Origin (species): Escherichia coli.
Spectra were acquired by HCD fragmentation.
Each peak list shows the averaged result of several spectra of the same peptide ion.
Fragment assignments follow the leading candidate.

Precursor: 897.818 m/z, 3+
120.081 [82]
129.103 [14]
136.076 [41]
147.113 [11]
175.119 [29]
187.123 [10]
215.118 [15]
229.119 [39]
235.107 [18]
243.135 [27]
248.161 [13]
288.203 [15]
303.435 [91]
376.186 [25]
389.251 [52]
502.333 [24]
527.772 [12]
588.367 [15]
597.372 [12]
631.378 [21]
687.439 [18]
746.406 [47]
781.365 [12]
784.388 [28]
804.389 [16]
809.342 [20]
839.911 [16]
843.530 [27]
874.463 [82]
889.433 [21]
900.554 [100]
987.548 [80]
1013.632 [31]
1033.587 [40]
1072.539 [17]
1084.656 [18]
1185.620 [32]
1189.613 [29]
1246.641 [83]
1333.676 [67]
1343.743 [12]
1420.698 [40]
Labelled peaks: 900.554 (y_9); 136.076 (immonium Y); 1185.620 (b_11); 1013.632 (y_10); 843.530 (y_8); 243.135 (b_2); 1084.656 (y_11); 687.439 (y_6); 1072.539 (b_10); 839.911 (b_16^2); 804.389 (b_15^2); 588.367 (y_5); 129.103 (y_1-18); 248.161 (y_2); 1343.743 (y_14); 527.772 (b_10-18^2); 597.372 (b_5); 147.113 (y_1)
Assignment: IEVVRGPM[Oxidation]SSLYGSDALGGVVNIITK (prob. 99%)
Modified residues: oxidation on M8
Calculated mass: 2690.4313 Da
Bonds covered: 13 of 25
Protein match: Colicin I receptor (cirA, P17315)
Stretches of unproven order: I1-E2, V3-R5, G6-S10, G13-D15, G19-V20, N22-I24